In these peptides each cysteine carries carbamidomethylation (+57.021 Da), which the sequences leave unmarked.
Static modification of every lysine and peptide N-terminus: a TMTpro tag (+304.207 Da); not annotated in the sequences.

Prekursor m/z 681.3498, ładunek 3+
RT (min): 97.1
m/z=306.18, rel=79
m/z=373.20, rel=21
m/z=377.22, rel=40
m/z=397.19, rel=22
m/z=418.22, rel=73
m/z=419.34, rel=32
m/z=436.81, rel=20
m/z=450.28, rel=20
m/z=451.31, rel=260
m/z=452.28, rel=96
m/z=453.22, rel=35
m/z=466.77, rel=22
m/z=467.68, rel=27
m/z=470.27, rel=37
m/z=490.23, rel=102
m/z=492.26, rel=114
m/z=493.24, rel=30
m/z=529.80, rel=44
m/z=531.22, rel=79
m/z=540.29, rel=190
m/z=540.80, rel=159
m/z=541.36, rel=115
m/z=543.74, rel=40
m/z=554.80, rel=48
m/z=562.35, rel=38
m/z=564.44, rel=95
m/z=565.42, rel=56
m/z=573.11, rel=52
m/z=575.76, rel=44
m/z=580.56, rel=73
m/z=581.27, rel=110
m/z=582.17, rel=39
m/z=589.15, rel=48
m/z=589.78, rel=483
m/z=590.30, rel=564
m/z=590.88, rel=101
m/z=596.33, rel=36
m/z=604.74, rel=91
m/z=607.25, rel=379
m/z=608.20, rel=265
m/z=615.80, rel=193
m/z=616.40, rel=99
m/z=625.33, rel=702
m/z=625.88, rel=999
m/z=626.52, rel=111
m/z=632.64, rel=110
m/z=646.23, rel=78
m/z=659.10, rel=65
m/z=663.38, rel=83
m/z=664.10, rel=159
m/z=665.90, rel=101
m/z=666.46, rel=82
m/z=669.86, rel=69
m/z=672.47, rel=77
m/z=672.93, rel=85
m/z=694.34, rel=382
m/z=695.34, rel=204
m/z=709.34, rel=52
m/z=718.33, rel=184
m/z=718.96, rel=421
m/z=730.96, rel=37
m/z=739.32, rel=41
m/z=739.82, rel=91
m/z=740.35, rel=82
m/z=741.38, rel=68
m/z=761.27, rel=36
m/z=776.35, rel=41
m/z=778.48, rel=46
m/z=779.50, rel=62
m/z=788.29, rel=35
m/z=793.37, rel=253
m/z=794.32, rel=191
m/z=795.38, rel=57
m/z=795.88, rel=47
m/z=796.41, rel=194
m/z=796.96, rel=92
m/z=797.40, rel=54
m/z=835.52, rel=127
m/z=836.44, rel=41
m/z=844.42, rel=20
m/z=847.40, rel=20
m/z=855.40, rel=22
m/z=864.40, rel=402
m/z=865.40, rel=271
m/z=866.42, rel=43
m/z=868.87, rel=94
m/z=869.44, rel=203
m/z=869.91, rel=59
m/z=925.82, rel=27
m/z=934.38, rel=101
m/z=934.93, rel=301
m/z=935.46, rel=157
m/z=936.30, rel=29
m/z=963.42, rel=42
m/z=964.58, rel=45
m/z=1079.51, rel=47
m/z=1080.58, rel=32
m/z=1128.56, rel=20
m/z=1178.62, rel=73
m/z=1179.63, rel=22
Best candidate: LSGSEGPFVAVSDWMR (0.99)
Mods: only the fixed ones | Elemental formula: C85[13C]7H141N21[15N]2O27S | Calculated mass: 2041.0264 Da | Error: +0.6 ppm | Protein: Pyruvate dehydrogenase E1 component (KY5_2447, A0A291Q7I9) | Position in protein: 810-825 | Observed mass: 2041.028 Da | Residues the ladder does not order: L1-G3, S4-E5, P7-F8
Fragment assignments:
  625.33 b10(2+)
  590.30 b9(2+)
  864.40 y7
  694.34 y5
  607.25 y4
  934.93 b15(2+)
  865.40 y7 13C
  793.37 y6
  695.34 y5 13C
  869.44 b14(2+)
  540.29 b8(2+)
  718.33 b12(2+)
  835.52 b6
  492.26 y3
  665.90 b11-H2O(2+)
  616.40 b10-H2O(2+)
  604.74 y10(2+)
  306.18 y2
  1178.62 b9
  1079.51 b8
  778.48 b5
  963.42 y8
  836.44 b6 13C
  562.35 b3
  1080.58 b8 13C
  493.24 y3 13C
  1179.63 b9 13C
  847.40 y7-NH3

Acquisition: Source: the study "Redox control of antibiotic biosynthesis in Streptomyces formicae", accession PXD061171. Species: Streptomyces formicae. Sample conditions: material: whole-cell biomass; medium: SFM agar; time: 5 days growth. The enzyme used for digestion was trypsin. Acquisition details: instrument Orbitrap Eclipse, fragmentation CID. Fragment tolerance: 0.5 m/z.